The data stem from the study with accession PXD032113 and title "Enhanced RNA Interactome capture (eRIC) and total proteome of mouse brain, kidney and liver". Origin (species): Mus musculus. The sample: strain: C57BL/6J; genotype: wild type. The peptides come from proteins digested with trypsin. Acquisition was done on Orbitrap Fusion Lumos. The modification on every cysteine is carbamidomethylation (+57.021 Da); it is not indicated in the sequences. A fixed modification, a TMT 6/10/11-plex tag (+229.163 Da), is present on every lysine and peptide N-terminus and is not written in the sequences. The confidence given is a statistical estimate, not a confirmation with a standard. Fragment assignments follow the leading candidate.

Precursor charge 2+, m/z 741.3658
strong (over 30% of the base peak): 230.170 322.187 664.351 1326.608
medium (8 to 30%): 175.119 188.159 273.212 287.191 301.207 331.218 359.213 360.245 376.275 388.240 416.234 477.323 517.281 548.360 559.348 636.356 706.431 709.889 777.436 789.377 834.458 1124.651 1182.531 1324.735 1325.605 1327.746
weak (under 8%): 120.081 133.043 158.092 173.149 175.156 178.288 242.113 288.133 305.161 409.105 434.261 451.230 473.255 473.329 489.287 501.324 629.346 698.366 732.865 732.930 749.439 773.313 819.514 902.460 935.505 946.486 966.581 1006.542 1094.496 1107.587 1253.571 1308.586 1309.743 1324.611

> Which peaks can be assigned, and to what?
y1 +R = 175.119; y2 +F = 322.187; y3 +E = 451.230; y9 = 1094.496; b1 +A = 301.207; b2 +S = 388.240; b5 +PGS = 629.346; b6 +C = 789.377; b7 +L = 902.460; y1-NH3 = 158.092; y2-NH3 = 305.161; a1 = 273.212; a2 = 360.245; int SPG = 242.113; immonium F = 120.081; immonium C(cam) = 133.043; intact tag = 230.170

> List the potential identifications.
ASPGSCLEEFR, 99%

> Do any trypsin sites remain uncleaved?
Missed cleavages: none.